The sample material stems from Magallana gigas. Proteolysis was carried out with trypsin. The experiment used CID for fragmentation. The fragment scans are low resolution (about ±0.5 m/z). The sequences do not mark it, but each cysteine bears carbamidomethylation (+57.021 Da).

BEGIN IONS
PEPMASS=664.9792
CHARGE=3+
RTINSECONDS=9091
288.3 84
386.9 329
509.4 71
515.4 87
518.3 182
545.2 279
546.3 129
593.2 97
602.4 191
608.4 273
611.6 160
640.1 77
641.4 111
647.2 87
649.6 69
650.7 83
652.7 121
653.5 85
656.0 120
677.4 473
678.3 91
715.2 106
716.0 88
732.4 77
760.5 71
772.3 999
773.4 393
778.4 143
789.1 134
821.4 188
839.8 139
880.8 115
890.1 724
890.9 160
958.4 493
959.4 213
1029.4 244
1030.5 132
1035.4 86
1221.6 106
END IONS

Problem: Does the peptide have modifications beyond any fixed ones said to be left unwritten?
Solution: No, there is none to report.

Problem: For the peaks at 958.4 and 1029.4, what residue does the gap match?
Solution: That is a gap of 71.0, so it matches alanine (A) (residue mass 71.0).

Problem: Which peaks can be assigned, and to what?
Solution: y6(2+) (386.9), b9-H2O(2+) (509.4), y9(2+) (515.4), b9(2+) (518.3), b11-H2O(2+) (602.4), y10(2+) (608.4), b11(2+) (611.6), y11-H2O(2+) (649.6), b6 (677.4), b6 isotope (678.3), y12(2+) (715.2), b13-H2O(2+) (732.4), b7-H2O (760.5), y6 (772.3), y6 isotope (773.4), b7 (778.4), y13(2+) (789.1), y14(2+) (839.8), b15(2+) or y15-H2O(2+) (880.8), y15(2+) (890.1), y8 (958.4), y8 isotope (959.4), y9 (1029.4), y9 isotope (1030.5), b9 (1035.4), b11 (1221.6)

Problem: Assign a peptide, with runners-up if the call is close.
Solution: DVTTFLTWAGEPYYDSK
ID confidence: 0.99